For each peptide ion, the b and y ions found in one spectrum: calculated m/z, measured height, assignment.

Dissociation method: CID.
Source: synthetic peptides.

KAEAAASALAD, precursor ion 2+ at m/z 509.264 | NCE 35
442.75 [100] (b10²⁺)
813.45 [32] (b9)
407.23 [23] (b9²⁺)
471.26 [13] (b5)
205.08 [11] (y2)
700.36 [11] (b8)
542.29 [10] (b6)
476.24 [9] (y5)
884.48 [6] (b10)
547.27 [5] (y6)
629.33 [5] (b7)
318.17 [4] (y3)
389.20 [4] (y4)
689.35 [4] (y8)
400.22 [3] (b4)
329.18 [2] (b3)
350.68 [2] (b8²⁺)
618.31 [2] (y7)

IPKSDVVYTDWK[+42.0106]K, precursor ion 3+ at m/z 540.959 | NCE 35
441.72 [100] (y6²⁺)
719.37 [81] (y5)
739.43 [71] (b7)
882.44 [71] (y6)
370.22 [50] (b7²⁺)
451.75 [47] (b8²⁺)
618.32 [41] (y4)
640.37 [37] (b6)
503.30 [33] (y3)
502.28 [31] (b9²⁺)
559.79 [30] (b10²⁺)
754.39 [30] (y12²⁺)
737.88 [23] (b12²⁺)
360.19 [20] (y5²⁺)
902.50 [15] (b8)
491.26 [14] (y7²⁺)
652.83 [7] (b11²⁺)
641.82 [6] (y10²⁺)
317.22 [5] (y2)
320.69 [5] (b6²⁺)
309.67 [2] (y4²⁺)
339.24 [2] (b3)
426.27 [2] (b4)
598.30 [2] (y9²⁺)
705.87 [2] (y11²⁺)
981.50 [2] (y7)
211.14 [1] (b2)
1003.55 [1] (b9)

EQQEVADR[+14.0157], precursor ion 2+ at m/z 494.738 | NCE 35
375.20 [100] (y3)
474.27 [53] (y4)
800.34 [30] (b7)
304.16 [28] (y2)
189.13 [21] (y1)
430.22 [19] (y7²⁺)
258.11 [16] (b2)
603.31 [16] (y5)
366.19 [15] (y6²⁺)
731.37 [14] (y6)
614.28 [12] (b5)
386.17 [7] (b3)
685.32 [7] (b6)
515.21 [3] (b4)

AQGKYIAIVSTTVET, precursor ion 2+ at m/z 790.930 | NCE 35
944.56 [100] (b9)
845.49 [84] (b8)
736.37 [41] (y7)
731.40 [40] (b14²⁺)
637.30 [32] (y6)
732.40 [25] (b7)
661.37 [24] (b6)
1332.75 [14] (b13)
617.35 [12] (b12²⁺)
920.49 [10] (y9)
849.46 [9] (y8)
1132.64 [9] (b11)
1031.59 [8] (b10)
1233.68 [8] (b12)
662.87 [7] (y12²⁺)
666.88 [7] (b13²⁺)
550.27 [4] (y5)
691.38 [4] (y13²⁺)
1381.76 [4] (y13)
449.22 [3] (y4)
516.30 [3] (b10²⁺)
548.28 [3] (b5)
755.41 [3] (y14²⁺)
249.11 [2] (y2)
348.18 [2] (y3)
385.22 [2] (b4)
1033.58 [2] (y10)
472.78 [1] (b9²⁺)

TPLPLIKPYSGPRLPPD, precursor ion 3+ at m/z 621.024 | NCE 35
775.44 [100] (y14²⁺)
831.98 [17] (y15²⁺)
312.19 [8] (b3)
767.46 [6] (b14²⁺)
549.78 [5] (y10²⁺)
726.91 [5] (y13²⁺)
815.99 [3] (b15²⁺)
1098.56 [3] (y10)
328.15 [2] (y3)
613.83 [2] (y11²⁺)
670.37 [2] (y12²⁺)
694.39 [2] (y6)
751.41 [2] (y7)
838.44 [2] (y8)
880.51 [2] (y16²⁺)
199.11 [1] (b2)
231.10 [1] (y2)
512.32 [1] (b9²⁺)
584.34 [1] (b11²⁺)
635.41 [1] (b6)

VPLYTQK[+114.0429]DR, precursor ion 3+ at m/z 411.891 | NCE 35
567.80 [100] (y8²⁺)
519.27 [25] (y7²⁺)
532.28 [12] (y3)
290.15 [11] (y2)
462.73 [8] (y6²⁺)
473.28 [7] (b4)
197.13 [6] (b2)
381.20 [6] (y5²⁺)
266.65 [3] (y3²⁺)
530.28 [3] (b8²⁺)
175.12 [2] (y1)
574.32 [2] (b5)
761.39 [2] (y5)
702.38 [1] (b6)

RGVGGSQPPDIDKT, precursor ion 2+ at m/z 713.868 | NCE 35
642.33 [100] (b7)
951.46 [62] (b10)
1179.58 [52] (b12)
785.40 [46] (y7)
1064.55 [41] (b11)
476.27 [13] (y4)
739.38 [10] (b8)
514.27 [7] (b6)
654.34 [6] (b13²⁺)
248.16 [5] (y2)
363.19 [4] (y3)
688.35 [4] (y6)
532.78 [3] (b11²⁺)
370.22 [2] (b4)
313.20 [1] (b3)
427.24 [1] (b5)
590.29 [1] (b12²⁺)
591.30 [1] (y5)
1270.63 [1] (y13)

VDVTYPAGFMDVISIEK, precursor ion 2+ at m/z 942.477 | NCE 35
1306.67 [100] (y12)
578.28 [12] (b5)
735.37 [9] (y13²⁺)
653.84 [7] (y12²⁺)
1138.58 [6] (y10)
1469.73 [5] (y13)
476.27 [4] (y4)
1081.56 [4] (y9)
803.45 [3] (y7)
835.43 [3] (y15²⁺)
934.49 [3] (y8)
1209.62 [3] (y11)
415.22 [2] (b4)
589.36 [2] (y5)
785.89 [2] (y14²⁺)
1408.68 [2] (b13)
1570.78 [2] (y14)
688.42 [1] (y6)
746.37 [1] (b7)

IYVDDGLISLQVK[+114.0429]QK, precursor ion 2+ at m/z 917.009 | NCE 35
944.55 [100] (y7)
1057.64 [49] (y8)
744.44 [24] (y5)
857.52 [23] (y6)
517.31 [20] (y3)
616.38 [20] (y4)
889.47 [19] (b8)
778.94 [18] (y13²⁺)
860.47 [18] (y14²⁺)
1227.74 [18] (y10)
776.38 [17] (b7)
729.40 [8] (y12²⁺)
1342.77 [7] (y11)
1457.80 [7] (y12)
606.28 [6] (b5)
1170.72 [6] (y9)
1316.71 [6] (b12)
491.25 [5] (b4)
663.30 [5] (b6)
1558.85 [5] (b13)
976.50 [4] (b9)
1217.64 [4] (b11)
277.15 [3] (b2)
671.89 [3] (y11²⁺)
1089.58 [3] (b10)
376.22 [2] (b3)
614.37 [2] (y10²⁺)
779.93 [2] (b13²⁺)
843.96 [2] (b14²⁺)
1556.86 [2] (y13)
275.17 [1] (y2)
1686.91 [1] (b14)

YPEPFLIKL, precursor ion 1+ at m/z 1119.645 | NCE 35
860.46 [100] (b7)
730.49 [67] (y6)
988.55 [66] (b8)
747.37 [36] (b6)
634.29 [33] (b5)
956.58 [6] (y8)
859.53 [5] (y7)
390.17 [4] (b3)
486.36 [3] (y4)
487.22 [3] (b4)
373.28 [2] (y3)

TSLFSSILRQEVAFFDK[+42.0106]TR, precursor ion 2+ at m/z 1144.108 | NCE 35
1841.94 [100] (b16)
446.27 [95] (y3)
1025.54 [58] (y8)
1262.67 [46] (b11)
926.47 [33] (y7)
1282.64 [28] (y10)
1361.74 [23] (b12)
1005.57 [22] (b9)
1432.78 [18] (b13)
855.44 [17] (y6)
708.37 [16] (y5)
1579.85 [16] (b14)
1154.58 [15] (y9)
993.53 [14] (y16²⁺)
876.48 [13] (y14²⁺)
1006.53 [13] (b17²⁺)
1726.92 [13] (b15)
561.30 [10] (y4)
1050.07 [8] (y17²⁺)
719.88 [6] (y11²⁺)
919.99 [6] (y15²⁺)
1057.05 [5] (b18²⁺)
1438.74 [5] (y11)
776.42 [4] (y12²⁺)
1133.63 [4] (b10)
1551.83 [4] (y12)
623.30 [3] (b6)
631.84 [3] (b11²⁺)
849.47 [3] (b8)
1093.58 [3] (y18²⁺)
536.27 [2] (b5)
577.80 [2] (y9²⁺)
681.37 [2] (b12²⁺)
716.89 [2] (b13²⁺)
832.96 [2] (y13²⁺)
921.48 [2] (b16²⁺)
736.39 [1] (b7)
790.43 [1] (b14²⁺)

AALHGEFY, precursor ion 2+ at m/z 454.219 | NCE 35
726.36 [100] (b7)
182.08 [50] (y1)
579.29 [32] (b6)
329.15 [29] (y2)
418.70 [15] (y7²⁺)
363.68 [8] (b7²⁺)
765.36 [6] (y6)
393.22 [4] (b4)
515.21 [2] (y4)
652.27 [1] (y5)

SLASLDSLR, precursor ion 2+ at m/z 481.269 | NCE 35
761.42 [100] (y7)
472.28 [92] (b5)
690.38 [43] (y6)
201.12 [38] (b2)
490.26 [34] (y4)
603.35 [19] (y5)
272.16 [18] (b3)
381.21 [13] (y7²⁺)
359.19 [11] (b4)
375.24 [10] (y3)
437.75 [7] (y8²⁺)
587.30 [6] (b6)
175.12 [2] (y1)
288.20 [2] (y2)
674.34 [2] (b7)
787.42 [2] (b8)